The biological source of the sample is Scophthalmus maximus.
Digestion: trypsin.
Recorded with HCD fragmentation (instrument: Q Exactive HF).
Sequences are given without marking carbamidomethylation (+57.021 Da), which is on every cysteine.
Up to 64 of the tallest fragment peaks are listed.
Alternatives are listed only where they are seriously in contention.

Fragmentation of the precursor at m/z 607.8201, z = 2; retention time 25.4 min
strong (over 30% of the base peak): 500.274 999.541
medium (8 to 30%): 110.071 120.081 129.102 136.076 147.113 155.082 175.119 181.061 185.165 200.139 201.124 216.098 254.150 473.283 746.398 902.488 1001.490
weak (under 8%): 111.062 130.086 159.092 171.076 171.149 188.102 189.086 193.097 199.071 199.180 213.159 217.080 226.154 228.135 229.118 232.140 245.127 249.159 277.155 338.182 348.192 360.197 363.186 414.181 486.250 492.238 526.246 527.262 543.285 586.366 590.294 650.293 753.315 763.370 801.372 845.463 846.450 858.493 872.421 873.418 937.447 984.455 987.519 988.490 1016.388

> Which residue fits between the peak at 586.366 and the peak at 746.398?
The separation is 160.032, consistent with cysteine (C) with carbamidomethylation at residue mass 160.031.

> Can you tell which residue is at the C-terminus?
Residue: arginine (R).

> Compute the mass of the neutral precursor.
Using (m/z − 1.00728) × 2, the mass is 1213.626 Da.

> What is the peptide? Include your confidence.
SQPGVCILQGR (confidence 0.99)

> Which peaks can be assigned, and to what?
[(175.119, "y1"), (232.140, "y2"), (360.197, "y3"), (473.283, "y4"), (586.366, "y5"), (746.398, "y6"), (845.463, "y7"), (902.488, "y8"), (999.541, "y9"), (500.274, "y9^2"), (216.098, "b2"), (199.071, "b2-NH3"), (188.102, "a2"), (155.082, "PG internal"), (254.150, "PGV internal"), (414.181, "PGVC internal"), (527.262, "PGVCI internal")]

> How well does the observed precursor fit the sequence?
Calculated m/z: 607.8191; error: +1.6 ppm.

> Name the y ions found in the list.
y1, y2, y3, y4, y5, y6, y7, y8 and y9.